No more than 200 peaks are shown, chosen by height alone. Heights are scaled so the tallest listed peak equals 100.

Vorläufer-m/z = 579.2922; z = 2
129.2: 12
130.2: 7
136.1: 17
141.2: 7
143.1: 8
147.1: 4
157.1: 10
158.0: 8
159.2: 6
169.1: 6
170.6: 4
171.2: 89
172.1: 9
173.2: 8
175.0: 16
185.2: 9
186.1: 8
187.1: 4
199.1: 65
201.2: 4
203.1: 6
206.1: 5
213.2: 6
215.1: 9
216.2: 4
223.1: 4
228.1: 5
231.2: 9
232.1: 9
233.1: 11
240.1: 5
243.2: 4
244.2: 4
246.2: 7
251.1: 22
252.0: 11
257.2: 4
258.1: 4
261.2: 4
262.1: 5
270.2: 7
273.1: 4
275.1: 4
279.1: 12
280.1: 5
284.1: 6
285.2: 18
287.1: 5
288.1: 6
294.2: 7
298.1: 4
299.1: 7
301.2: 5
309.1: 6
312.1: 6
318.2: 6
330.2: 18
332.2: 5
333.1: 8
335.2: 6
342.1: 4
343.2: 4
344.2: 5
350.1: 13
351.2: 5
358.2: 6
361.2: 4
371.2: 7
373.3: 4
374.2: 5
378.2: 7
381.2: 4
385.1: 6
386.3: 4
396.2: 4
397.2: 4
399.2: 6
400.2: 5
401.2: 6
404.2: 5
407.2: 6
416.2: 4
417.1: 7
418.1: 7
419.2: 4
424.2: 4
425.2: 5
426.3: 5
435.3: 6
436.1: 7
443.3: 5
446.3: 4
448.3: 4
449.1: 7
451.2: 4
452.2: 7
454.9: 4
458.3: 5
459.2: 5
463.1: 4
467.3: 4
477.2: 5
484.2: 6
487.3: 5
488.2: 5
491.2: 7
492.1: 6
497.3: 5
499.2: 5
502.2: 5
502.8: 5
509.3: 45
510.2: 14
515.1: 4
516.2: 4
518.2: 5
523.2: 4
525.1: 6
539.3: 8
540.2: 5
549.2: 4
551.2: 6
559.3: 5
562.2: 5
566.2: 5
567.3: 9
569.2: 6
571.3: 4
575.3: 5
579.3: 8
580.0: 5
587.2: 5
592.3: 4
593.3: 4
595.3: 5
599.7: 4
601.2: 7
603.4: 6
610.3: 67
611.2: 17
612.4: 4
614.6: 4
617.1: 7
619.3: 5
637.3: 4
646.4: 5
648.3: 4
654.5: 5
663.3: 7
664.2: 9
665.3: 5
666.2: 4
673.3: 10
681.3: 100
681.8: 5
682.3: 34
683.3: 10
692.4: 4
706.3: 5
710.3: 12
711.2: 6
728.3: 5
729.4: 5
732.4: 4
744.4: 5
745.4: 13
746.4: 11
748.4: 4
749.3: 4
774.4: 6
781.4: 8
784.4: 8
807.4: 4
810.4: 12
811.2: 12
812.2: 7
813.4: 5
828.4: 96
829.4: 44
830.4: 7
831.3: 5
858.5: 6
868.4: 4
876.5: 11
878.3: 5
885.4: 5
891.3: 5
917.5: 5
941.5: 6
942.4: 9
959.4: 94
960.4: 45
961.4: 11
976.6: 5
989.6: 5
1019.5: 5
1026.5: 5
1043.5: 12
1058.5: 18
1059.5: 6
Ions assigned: [(175.0, "y1 +R"), (232.1, "y2 +G"), (452.2, "y4 +GY"), (509.3, "y5 +G"), (610.3, "y6 +T"), (681.3, "y7 +A"), (828.4, "y8 +F"), (959.4, "y9 +M"), (1058.5, "y10 +V"), (199.1, "b2 +VV"), (330.2, "b3 +M"), (477.2, "b4 +F"), (706.3, "b7 +ATG"), (157.1, "y1-H2O"), (215.1, "y2-NH3"), (592.3, "y6-H2O"), (663.3, "y7-H2O"), (664.2, "y7-NH3"), (810.4, "y8-H2O"), (942.4, "y9-NH3"), (312.1, "b3-H2O"), (745.4, "b8-H2O"), (171.2, "a2"), (136.1, "imm. Y"), (510.2, "y5 isotope"), (611.2, "y6 isotope"), (665.3, "y7-NH3 isotope"), (829.4, "y8 isotope"), (960.4, "y9 isotope"), (1059.5, "y10 isotope")]
Possible identities:
* VVMFATGGYGR (confident, 99%)
Modified residues: none; Molecular formula: C52H80N14O14S; Monoisotopic mass: 1156.5699 Da; Precursor mass error: -0.1 ppm; Source protein: Succinate dehydrogenase flavoprotein subunit (Tery_2474, Q111Z1); Residues: 188-198; Order taken from the database: G8-Y9

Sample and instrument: Sample origin: Trichodesmium erythraeum IMS101. Trichodesmium erythraeum IMS101 was grown under replete, iron-limited, phosphorus-limited and Fe/P co-limited conditions. Cell lines had been selected under 380 or 750 ppm CO2 for about 7 years. The study compares label-free proteomes across nutrient and CO2 treatments with three biological replicates each. Sample details: strain: IMS101. Digestion of the proteins employed trypsin. The data come from Orbitrap Fusion. Expect fragment mass errors of up to 0.5 m/z.